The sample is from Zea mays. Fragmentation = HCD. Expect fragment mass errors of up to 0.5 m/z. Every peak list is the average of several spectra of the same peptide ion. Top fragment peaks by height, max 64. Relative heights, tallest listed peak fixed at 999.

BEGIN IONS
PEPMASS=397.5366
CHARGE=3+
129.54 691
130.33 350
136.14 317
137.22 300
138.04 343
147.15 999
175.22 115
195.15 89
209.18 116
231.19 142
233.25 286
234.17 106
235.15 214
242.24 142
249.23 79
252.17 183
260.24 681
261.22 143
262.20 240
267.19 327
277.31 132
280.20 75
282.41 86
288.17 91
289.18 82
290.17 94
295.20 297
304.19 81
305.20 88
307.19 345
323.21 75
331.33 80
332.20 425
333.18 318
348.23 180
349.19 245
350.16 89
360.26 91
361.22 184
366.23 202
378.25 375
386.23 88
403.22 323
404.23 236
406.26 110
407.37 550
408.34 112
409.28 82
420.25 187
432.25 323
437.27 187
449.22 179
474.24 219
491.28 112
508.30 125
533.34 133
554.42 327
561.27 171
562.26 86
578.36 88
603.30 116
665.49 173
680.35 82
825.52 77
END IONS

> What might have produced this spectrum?
NNHAAEFFLK - confident

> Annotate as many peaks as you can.
y1 147.15, y2 260.24, y3 407.37, y4 554.42, b3-NH3 349.19, b3 366.23, b4 437.27, b4-NH3 420.25, b3-H2O 348.23, y2-H2O 242.24, b5 508.30, y3 13C 408.34, y7 825.52

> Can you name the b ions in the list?
b3, b4 and b5.